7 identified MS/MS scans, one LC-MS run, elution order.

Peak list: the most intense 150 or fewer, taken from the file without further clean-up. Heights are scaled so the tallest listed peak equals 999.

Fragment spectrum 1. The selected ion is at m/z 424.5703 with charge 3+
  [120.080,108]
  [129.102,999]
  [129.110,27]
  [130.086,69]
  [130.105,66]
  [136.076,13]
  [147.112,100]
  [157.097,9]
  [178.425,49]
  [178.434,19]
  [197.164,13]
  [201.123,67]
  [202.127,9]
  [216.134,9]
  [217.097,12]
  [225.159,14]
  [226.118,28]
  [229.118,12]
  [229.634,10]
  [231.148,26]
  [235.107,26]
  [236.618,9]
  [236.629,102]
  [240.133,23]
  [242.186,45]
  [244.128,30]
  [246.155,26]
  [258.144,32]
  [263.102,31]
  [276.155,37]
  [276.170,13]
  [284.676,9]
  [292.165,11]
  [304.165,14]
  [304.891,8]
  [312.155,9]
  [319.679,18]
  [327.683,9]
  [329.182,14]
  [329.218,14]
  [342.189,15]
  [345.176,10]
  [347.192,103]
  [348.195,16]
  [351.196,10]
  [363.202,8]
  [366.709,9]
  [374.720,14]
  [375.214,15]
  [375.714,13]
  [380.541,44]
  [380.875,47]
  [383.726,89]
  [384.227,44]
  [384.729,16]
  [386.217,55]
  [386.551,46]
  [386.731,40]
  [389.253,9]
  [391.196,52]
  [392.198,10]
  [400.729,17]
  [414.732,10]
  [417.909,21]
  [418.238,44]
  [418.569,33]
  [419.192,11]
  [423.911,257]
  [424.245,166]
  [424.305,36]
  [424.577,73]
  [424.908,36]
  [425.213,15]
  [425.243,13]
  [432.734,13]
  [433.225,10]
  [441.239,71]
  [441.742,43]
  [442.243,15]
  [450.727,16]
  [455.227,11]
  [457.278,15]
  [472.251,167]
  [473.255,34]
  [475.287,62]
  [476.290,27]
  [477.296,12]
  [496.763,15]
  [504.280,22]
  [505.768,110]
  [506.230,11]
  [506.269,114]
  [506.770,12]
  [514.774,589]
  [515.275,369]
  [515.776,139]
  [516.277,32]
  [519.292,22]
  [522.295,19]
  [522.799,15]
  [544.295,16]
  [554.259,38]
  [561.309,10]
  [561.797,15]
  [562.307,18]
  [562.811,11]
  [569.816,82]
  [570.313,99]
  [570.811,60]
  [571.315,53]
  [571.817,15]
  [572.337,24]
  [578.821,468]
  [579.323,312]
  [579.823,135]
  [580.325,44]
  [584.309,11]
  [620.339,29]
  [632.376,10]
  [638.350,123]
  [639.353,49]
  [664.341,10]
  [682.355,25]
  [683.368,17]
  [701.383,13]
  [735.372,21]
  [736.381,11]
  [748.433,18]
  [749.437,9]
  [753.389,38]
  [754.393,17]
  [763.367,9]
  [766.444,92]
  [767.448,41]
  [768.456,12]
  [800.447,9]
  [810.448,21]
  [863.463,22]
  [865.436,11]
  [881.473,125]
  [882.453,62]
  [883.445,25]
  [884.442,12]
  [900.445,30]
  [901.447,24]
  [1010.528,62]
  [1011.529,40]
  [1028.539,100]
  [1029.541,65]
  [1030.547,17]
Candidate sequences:
1. DLKSKEVPEAR: 90%
Elemental formula: C54H94N16O19 | Precursor error: +0.8 ppm | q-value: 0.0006 | Protein match: Apolipoprotein B-100 (APOB, P04114) | Stretches of unproven order: D1-L2, K3-S4, P8-E9, A10-R11
Marked peaks: 472.25 (y4); 236.63 (y4++); 201.12 (a2); 473.26 (y4 isotope); 246.16 (y2); 682.36 (y6-H2O); 572.34 (b5); 810.45 (y7-H2O); 522.30 (y9++); 400.73 (b7++); 683.37 (b6-H2O); 342.19 (b6-H2O++); 522.80 (y9++ isotope); 329.22 (a3); 701.38 (b6); 229.12 (b2); 455.23 (y4-NH3); 351.20 (b6++); 414.73 (y7++); 800.45 (b7); 202.13 (a2 isotope)

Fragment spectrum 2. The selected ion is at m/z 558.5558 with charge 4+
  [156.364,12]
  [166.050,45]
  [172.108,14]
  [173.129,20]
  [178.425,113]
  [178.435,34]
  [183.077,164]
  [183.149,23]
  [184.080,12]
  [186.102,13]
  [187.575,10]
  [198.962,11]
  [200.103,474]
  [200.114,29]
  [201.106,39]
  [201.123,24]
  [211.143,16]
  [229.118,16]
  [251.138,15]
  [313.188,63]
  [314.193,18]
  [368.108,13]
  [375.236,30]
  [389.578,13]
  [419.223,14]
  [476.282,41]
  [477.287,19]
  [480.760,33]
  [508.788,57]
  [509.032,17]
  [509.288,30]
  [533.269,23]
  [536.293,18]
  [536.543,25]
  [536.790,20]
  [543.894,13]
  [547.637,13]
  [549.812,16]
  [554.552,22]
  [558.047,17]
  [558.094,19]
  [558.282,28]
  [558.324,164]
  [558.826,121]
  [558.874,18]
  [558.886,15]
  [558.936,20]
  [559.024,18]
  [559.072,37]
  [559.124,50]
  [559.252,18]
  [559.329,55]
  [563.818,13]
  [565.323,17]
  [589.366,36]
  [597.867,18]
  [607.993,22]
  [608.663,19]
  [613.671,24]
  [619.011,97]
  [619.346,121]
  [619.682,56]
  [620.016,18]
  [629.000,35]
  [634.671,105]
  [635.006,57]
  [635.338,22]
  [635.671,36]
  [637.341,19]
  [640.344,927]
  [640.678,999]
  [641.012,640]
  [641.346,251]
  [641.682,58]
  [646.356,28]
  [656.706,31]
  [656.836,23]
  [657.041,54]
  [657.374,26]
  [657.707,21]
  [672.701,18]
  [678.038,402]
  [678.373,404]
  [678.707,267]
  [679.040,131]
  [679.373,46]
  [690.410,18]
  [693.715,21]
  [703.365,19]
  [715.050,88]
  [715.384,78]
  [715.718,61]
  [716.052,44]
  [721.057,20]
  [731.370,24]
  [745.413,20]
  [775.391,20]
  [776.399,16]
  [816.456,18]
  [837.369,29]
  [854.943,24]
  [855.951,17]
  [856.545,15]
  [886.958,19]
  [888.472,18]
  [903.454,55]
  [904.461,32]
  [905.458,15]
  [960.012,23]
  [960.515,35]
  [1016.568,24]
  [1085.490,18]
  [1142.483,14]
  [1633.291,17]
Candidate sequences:
1. AQIPILRM[Oxidation]NFKQELNGNTK: 99%
Elemental formula: C97H163N29O29S | Precursor error: +2.2 ppm | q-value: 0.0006 | Protein match: Apolipoprotein B-100 (APOB, P04114) | Stretches of unproven order: A1-Q2, L6-K11, G16-K19
Marked peaks: 640.68 (y16+++ isotope); 640.34 (y16+++); 641.01 (y16+++ 2nd isotope); 200.10 (b2); 678.37 (y17+++ isotope); 678.04 (y17+++); 678.71 (y17+++ 2nd isotope); 641.35 (y16+++ 3rd isotope); 183.08 (b2-NH3); 679.04 (y17+++ 3rd isotope); 313.19 (b3); 903.45 (y8); 201.11 (b2 isotope); 960.52 (y16++ isotope); 904.46 (y8 isotope); 646.36 (y6); 854.94 (y14++); 960.01 (y16++); 533.27 (y5); 183.15 (internal-IP-CO); 607.99 (y15+++); 775.39 (y7); 314.19 (b3 isotope); 211.14 (internal-IP); 776.40 (y7 isotope); 905.46 (y8 2nd isotope); 172.11 (a2); 419.22 (y4); 184.08 (b2-NH3 isotope)

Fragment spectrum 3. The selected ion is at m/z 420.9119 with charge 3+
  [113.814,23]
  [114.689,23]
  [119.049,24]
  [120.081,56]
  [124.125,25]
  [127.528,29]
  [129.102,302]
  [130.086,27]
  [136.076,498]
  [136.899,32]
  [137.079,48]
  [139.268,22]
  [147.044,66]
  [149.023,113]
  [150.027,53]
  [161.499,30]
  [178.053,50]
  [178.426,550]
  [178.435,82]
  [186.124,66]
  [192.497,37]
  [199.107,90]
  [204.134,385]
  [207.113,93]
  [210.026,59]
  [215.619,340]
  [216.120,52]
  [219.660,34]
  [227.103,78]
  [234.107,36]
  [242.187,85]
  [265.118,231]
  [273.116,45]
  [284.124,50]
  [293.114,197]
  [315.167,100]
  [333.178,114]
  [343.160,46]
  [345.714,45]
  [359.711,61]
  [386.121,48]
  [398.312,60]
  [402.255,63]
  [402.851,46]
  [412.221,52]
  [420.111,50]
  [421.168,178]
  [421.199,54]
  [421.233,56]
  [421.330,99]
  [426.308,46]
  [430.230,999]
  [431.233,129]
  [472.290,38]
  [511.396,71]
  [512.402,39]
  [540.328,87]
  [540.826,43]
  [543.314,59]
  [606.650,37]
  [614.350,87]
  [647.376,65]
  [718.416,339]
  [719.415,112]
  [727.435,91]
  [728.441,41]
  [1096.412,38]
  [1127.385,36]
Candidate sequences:
1. YELKLAIPEGK: 99%
Elemental formula: C59H97N13O17 | Precursor error: +1.1 ppm | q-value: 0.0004 | Protein match: Apolipoprotein B-100 (APOB, P04114) | Stretches of unproven order: Y1-E2, L3-K4, G10-K11
Marked peaks: 430.23 (y4); 136.08 (Y immonium); 204.13 (y2); 215.62 (y4++); 718.42 (b6); 129.10 (y1-H2O); 265.12 (a2); 293.11 (b2); 431.23 (y4 isotope); 333.18 (y3); 719.42 (b6 isotope); 315.17 (y3-H2O); 727.44 (y7); 199.11 (internal-PE-CO); 540.33 (y10-H2O++); 614.35 (y6); 242.19 (internal-LK); 227.10 (internal-PE); 186.12 (y2-H2O); 647.38 (b5); 359.71 (b6++); 543.31 (y5); 412.22 (y4-H2O); 216.12 (y4++ isotope); 284.12 (internal-PEG); 137.08 (Y immonium isotope); 426.31 (internal-LKLA); 540.83 (y10-H2O++ isotope); 728.44 (y7 isotope); 130.09 (y1-NH3)

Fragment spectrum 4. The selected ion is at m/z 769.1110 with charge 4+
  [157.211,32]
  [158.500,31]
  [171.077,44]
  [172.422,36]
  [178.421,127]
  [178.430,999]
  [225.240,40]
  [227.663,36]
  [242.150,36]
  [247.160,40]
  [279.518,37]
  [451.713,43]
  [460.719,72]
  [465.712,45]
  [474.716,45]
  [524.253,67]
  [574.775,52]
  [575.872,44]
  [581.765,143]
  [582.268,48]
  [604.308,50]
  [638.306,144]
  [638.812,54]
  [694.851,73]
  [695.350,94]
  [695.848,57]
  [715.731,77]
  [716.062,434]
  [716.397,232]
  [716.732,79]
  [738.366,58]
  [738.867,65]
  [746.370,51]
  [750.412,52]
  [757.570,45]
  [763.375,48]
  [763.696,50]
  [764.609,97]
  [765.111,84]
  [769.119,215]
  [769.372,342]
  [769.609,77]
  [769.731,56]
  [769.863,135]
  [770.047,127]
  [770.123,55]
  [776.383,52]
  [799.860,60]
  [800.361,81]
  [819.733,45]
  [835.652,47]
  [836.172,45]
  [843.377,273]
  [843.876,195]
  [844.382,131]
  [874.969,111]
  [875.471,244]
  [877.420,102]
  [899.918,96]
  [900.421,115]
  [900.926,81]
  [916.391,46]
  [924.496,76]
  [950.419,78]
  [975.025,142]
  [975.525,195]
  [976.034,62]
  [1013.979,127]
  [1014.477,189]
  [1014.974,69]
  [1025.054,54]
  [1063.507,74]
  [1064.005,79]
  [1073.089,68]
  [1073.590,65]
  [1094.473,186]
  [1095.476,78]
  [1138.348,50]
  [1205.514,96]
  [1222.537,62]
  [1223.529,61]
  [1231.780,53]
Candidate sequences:
1. YHM[Oxidation]KADSVVDLLSYNVQGSGETTYDHK: 90%
Elemental formula: C133H201N35O47S | Precursor error: +0.5 ppm | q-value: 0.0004 | Protein match: Apolipoprotein B-100 (APOB, P04114) | Stretches of unproven order: Y1-V8, Y14-V16, G18-S19, G20-K27
Marked peaks: 843.38 (y15++); 843.88 (y15++ isotope); 1014.48 (y18++ isotope); 1094.47 (y10); 638.31 (b11++); 581.77 (b10++); 844.38 (y15++ 2nd isotope); 1013.98 (y18++); 900.42 (y16++ isotope); 764.61 (precursor-H2O++++); 1205.51 (y11-NH3); 899.92 (y16++); 695.35 (b12++ isotope); 800.36 (y14++ isotope); 900.93 (y16++ 2nd isotope); 1064.01 (y19++ isotope); 950.42 (y8); 1095.48 (y10 isotope); 1063.51 (y19++); 694.85 (b12++); 1014.97 (y18++ 2nd isotope); 524.25 (b9++); 738.87 (b13++ isotope); 1222.54 (y11); 799.86 (y14++); 738.37 (b13++); 695.85 (b12++ 2nd isotope); 638.81 (b11++ isotope); 582.27 (b10++ isotope); 474.72 (b8++); 465.71 (b8-H2O++)

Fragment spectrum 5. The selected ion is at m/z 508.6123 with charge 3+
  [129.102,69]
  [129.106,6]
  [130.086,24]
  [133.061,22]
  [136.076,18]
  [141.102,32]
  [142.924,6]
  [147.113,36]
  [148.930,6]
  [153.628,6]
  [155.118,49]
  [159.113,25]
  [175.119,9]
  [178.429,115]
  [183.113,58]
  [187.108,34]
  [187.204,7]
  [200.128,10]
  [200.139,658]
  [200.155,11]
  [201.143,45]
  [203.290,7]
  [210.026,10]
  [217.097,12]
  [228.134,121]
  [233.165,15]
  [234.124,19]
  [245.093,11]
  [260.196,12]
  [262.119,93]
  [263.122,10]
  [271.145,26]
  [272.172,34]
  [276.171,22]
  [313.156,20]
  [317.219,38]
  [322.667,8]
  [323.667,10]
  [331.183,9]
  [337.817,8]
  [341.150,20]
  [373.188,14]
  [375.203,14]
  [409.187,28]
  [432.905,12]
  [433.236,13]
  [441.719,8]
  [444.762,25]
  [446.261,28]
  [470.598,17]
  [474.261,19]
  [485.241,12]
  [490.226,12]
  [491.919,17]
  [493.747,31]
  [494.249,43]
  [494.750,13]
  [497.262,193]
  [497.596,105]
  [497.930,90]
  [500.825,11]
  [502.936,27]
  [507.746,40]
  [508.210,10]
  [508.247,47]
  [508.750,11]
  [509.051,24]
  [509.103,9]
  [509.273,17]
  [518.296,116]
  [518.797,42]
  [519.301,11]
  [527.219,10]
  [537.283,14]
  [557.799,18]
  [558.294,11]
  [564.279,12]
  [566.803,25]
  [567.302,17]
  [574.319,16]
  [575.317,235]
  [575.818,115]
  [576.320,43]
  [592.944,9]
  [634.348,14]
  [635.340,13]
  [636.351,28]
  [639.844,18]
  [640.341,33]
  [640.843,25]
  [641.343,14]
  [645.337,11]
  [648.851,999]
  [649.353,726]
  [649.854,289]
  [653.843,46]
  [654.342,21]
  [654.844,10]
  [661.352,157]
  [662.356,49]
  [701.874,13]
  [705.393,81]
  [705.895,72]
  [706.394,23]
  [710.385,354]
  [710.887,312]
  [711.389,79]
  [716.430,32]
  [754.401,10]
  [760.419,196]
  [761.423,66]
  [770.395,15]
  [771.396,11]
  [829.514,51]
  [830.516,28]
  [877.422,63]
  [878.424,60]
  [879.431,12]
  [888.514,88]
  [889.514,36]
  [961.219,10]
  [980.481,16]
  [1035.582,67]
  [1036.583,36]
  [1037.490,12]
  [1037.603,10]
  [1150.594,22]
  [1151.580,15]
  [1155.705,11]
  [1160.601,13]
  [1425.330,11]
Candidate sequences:
1. NIFNFKVSQEGLK: 99%
Elemental formula: C70H110N18O20 | Precursor error: +0.5 ppm | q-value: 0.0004 | Protein match: Apolipoprotein B-100 (APOB, P04114) | Stretches of unproven order: none
Marked peaks: 648.85 (y11++); 649.35 (y11++ isotope); 200.14 (a2); 649.85 (y11++ 2nd isotope); 575.32 (y10++); 760.42 (y7); 661.35 (y6); 228.13 (b2); 518.30 (y9++); 575.82 (y10++ isotope); 262.12 (internal-FN); 888.51 (y8); 705.39 (y12++); 705.90 (y12++ isotope); 129.10 (y1-H2O); 1035.58 (y9); 761.42 (y7 isotope); 662.36 (y6 isotope); 201.14 (a2 isotope); 576.32 (y10++ 2nd isotope); 518.80 (y9++ isotope); 317.22 (y3); 147.11 (y1); 1036.58 (y9 isotope); 889.51 (y8 isotope); 187.11 (internal-VS); 640.34 (y11-NH3++); 409.19 (internal-FNF); 446.26 (y4); 502.94 (precursor-NH3+++); 159.11 (y3++); 640.84 (y11-NH3++ isotope); 566.80 (y10-NH3++); 444.76 (y8++); 130.09 (y1-NH3); 706.39 (y12++ 2nd isotope); 276.17 (internal-FK); 234.12 (internal-FN-CO); 639.84 (y11-H2O++); 567.30 (y10-NH3++ isotope); 470.60 (y12+++); 574.32 (y5); 641.34 (y11-NH3++ 2nd isotope); 537.28 (internal-FNFK); 375.20 (b3); 433.24 (y11+++ isotope); 260.20 (y2); 432.91 (y11+++); 519.30 (y9++ 2nd isotope); 263.12 (internal-FN isotope); 331.18 (y6++); 322.67 (y6-NH3++)

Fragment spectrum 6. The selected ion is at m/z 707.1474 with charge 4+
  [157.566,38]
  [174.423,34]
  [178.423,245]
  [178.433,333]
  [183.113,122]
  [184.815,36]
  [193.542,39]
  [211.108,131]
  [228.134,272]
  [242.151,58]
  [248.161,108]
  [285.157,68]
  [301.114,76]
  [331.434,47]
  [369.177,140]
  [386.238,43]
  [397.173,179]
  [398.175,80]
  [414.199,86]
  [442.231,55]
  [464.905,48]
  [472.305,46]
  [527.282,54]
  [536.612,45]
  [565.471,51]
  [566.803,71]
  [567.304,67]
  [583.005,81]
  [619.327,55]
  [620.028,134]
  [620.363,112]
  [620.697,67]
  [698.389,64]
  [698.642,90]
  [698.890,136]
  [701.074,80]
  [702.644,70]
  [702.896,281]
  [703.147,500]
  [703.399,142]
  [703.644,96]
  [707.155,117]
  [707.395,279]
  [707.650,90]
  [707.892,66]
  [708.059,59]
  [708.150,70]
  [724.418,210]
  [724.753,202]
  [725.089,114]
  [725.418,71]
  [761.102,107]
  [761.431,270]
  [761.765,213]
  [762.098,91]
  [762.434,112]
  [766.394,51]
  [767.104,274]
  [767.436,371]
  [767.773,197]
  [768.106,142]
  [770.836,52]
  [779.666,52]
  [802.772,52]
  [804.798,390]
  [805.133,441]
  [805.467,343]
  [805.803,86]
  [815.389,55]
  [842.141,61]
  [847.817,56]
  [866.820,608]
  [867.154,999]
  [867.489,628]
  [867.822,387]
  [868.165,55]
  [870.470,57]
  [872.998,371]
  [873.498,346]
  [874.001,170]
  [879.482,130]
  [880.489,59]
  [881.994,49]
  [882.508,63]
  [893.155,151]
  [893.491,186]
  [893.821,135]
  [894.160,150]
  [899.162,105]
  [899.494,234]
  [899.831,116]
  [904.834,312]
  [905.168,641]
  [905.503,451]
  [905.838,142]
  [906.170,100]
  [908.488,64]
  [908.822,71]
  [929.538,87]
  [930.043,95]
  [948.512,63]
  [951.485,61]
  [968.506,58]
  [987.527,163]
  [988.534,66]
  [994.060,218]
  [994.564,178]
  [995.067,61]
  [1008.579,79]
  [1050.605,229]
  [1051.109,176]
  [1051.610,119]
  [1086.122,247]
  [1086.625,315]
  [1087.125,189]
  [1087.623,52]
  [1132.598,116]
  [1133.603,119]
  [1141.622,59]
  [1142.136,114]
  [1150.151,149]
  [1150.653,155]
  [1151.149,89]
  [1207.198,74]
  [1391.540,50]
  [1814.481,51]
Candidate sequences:
1. LNGEIQALELPQKAEALKLFLEETK: 99%
Elemental formula: C128H213N31O40 | Precursor error: +0.7 ppm | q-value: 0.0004 | Protein match: Apolipoprotein B-100 (APOB, P04114) | Stretches of unproven order: P11-K18, L21-E23, T24-K25
Marked peaks: 867.15 (y23+++ isotope); 905.17 (y24+++ isotope); 867.49 (y23+++ 2nd isotope); 866.82 (y23+++); 703.15 (precursor-NH3++++ isotope); 905.50 (y24+++ 2nd isotope); 805.13 (y21+++ isotope); 804.80 (y21+++); 867.82 (y23+++ 3rd isotope); 873.00 (y15++); 767.44 (y20+++ isotope); 873.50 (y15++ isotope); 805.47 (y21+++ 2nd isotope); 1086.63 (y19++ isotope); 904.83 (y24+++); 702.90 (precursor-NH3++++); 767.10 (y20+++); 228.13 (b2); 1086.12 (y19++); 1050.61 (y18++); 994.06 (y17++); 724.42 (y19+++); 724.75 (y19+++ isotope); 767.77 (y20+++ 2nd isotope); 1087.13 (y19++ 2nd isotope); 397.17 (b4-NH3); 994.56 (y17++ isotope); 1051.11 (y18++ isotope); 874.00 (y15++ 2nd isotope); 1150.65 (y20++ isotope); 1150.15 (y20++); 905.84 (y24+++ 3rd isotope); 768.11 (y20+++ 3rd isotope); 703.40 (precursor-NH3++++ 2nd isotope); 620.03 (y16+++); 211.11 (b2-NH3); 879.48 (y7); 1051.61 (y18++ 2nd isotope); 725.09 (y19+++ 2nd isotope); 620.36 (y16+++ isotope); 248.16 (y2); 703.64 (precursor-NH3++++ 3rd isotope); 930.04 (y16++ isotope); 1151.15 (y20++ 2nd isotope); 929.54 (y16++); 805.80 (y21+++ 3rd isotope); 414.20 (b4); 398.18 (b4-NH3 isotope); 301.11 (internal-NGE); 725.42 (y19+++ 3rd isotope); 702.64 (precursor-H2O++++); 285.16 (b3); 620.70 (y16+++ 2nd isotope); 951.49 (b9-NH3); 995.07 (y17++ 2nd isotope); 880.49 (y7 isotope); 242.15 (internal-IQ); 968.51 (b9); 847.82 (y22+++); 442.23 (internal-EIQA); 619.33 (y5); 527.28 (b5); 1087.62 (y19++ 3rd isotope); 766.39 (y6)

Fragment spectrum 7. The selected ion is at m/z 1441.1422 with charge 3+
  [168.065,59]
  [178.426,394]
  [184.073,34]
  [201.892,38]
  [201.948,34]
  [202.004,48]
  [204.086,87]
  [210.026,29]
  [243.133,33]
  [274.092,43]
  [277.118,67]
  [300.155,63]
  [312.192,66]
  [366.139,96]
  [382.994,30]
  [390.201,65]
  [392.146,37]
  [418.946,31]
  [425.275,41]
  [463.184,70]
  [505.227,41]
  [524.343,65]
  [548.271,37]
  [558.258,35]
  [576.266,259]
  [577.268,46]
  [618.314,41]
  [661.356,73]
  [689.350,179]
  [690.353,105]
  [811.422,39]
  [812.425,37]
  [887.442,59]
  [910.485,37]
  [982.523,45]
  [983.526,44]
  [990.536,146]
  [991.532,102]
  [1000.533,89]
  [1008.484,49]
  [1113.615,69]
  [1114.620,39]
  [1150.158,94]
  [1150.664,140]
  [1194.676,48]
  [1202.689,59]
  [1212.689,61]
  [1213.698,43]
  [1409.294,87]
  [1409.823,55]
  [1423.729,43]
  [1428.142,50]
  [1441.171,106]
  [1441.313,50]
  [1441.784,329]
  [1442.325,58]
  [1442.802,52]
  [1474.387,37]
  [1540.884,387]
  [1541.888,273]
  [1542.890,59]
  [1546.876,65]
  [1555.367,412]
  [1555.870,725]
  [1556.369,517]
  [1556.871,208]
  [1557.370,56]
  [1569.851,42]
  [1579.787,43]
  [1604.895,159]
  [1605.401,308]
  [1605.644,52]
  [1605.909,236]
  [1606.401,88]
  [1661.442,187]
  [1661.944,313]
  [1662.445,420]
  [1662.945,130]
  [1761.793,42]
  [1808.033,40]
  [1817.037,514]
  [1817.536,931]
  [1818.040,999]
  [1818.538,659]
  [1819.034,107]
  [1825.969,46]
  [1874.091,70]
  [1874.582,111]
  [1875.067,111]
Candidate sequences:
1. IADFELPTIIVPEQTIEIPSIKFSVPAGIVIPSFQALTAR: 90%
Elemental formula: C203H326N46O57 | Precursor error: +0.5 ppm | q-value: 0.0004 | Protein match: Apolipoprotein B-100 (APOB, P04114) | Stretches of unproven order: I1-D3, F4-E5, P7-T8, P12-I18, P19-V25, P26-I29, V30-I31, P32-R40
Marked peaks: 1818.04 (y34++ 2nd isotope); 1817.54 (y34++ isotope); 1555.87 (y29++ isotope); 1818.54 (y34++ 3rd isotope); 1556.37 (y29++ 2nd isotope); 1817.04 (y34++); 1662.45 (y31++ 2nd isotope); 1555.37 (y29++); 1540.88 (y15); 1661.94 (y31++ isotope); 1605.40 (y30++ isotope); 1541.89 (y15 isotope); 576.27 (b5); 1605.91 (y30++ 2nd isotope); 1556.87 (y29++ 3rd isotope); 1661.44 (y31++); 689.35 (b6); 1604.90 (y30++); 990.54 (y9); 1150.66 (y22++ isotope); 1662.95 (y31++ 3rd isotope); 690.35 (b6 isotope); 991.53 (y9 isotope); 1150.16 (y22++); 1000.53 (b9); 1606.40 (y30++ 3rd isotope); 661.36 (a6); 463.18 (internal-ADFE); 1113.62 (b10); 277.12 (internal-FE); 312.19 (internal-LPT); 524.34 (internal-PTIIV); 390.20 (internal-FEL); 300.16 (b3); 1212.69 (b11); 1202.69 (y11); 887.44 (b8); 1542.89 (y15 2nd isotope); 1194.68 (b11-H2O); 577.27 (b5 isotope); 982.52 (b9-H2O); 983.53 (b9-H2O isotope); 1213.70 (b11 isotope); 425.28 (internal-LPTI); 505.23 (internal-DFEL); 1808.03 (y34-H2O++); 1114.62 (b10 isotope); 548.27 (a5); 392.15 (internal-DFE); 558.26 (b5-H2O); 243.13 (internal-EL)

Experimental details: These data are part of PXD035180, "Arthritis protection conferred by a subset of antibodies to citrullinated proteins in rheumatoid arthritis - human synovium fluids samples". Taxon: Homo sapiens. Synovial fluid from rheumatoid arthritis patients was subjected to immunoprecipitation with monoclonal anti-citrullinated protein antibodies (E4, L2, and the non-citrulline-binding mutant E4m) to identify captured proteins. Immunoprecipitated proteins in 2 M urea, reduced with DTT, alkylated with iodoacetamide, digested with LysC then trypsin, C18 desalted. Label-free nanoLC 80 min gradient on Orbitrap Fusion Lumos. Sample details: material: synovial fluid, immunoprecipitated; clinical group: rheumatoid arthritis. The protease used was trypsin. Fragmentation: HCD; instrument: Orbitrap Fusion Lumos.